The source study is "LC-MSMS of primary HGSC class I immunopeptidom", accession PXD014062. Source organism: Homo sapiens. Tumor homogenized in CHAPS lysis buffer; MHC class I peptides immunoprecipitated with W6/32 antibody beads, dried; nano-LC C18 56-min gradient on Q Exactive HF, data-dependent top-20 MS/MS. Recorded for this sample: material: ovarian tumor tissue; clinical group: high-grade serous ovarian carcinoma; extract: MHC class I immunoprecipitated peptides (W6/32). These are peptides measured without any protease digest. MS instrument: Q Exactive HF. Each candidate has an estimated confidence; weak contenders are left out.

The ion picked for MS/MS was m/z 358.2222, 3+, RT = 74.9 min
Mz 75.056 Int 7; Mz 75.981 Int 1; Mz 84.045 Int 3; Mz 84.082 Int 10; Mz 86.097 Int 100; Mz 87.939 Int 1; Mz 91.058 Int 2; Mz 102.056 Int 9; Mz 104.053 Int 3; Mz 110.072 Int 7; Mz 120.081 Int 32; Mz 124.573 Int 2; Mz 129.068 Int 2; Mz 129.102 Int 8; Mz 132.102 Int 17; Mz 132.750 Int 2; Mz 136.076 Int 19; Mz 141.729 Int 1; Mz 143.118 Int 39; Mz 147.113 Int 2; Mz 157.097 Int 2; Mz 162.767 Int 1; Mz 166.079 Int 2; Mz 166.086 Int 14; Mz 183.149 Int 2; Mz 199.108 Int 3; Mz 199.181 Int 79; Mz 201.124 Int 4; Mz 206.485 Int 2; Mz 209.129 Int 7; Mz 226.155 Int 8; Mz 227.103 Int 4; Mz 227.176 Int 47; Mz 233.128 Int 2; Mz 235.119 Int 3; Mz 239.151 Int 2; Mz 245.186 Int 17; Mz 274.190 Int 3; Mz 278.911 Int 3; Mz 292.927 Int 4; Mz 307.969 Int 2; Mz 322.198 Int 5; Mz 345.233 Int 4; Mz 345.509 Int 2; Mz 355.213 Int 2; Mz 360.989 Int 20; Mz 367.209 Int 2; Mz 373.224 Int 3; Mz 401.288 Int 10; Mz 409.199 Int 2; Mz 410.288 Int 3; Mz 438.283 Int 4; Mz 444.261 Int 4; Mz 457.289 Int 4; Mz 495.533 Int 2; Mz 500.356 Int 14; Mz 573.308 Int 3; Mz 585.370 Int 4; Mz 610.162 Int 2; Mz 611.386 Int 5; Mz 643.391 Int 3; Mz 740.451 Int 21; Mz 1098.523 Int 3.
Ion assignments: {"132.102": "y1", "245.186": "y2", "401.288": "y3", "500.356": "y4", "226.155": "b2", "373.224": "b3", "444.261": "b4", "573.308": "b5", "227.176": "y2-18", "611.386": "y5-18", "209.129": "b2-17", "355.213": "b3-18", "345.233": "a3", "84.045": "E-18 immonium", "84.082": "K-17 immonium", "86.097": "L/I immonium", "102.056": "E immonium", "120.081": "F immonium"}
Proposed sequence: KPFAEVRIL
Confidence: 99%
Calculated monoisotopic mass: 1071.6441 Da
Error: +0.7 ppm
From protein: Peptidyl-prolyl cis-trans isomerase G (PPIG, Q13427)
Residues: 164-172
Residues the ladder does not order: K1-P2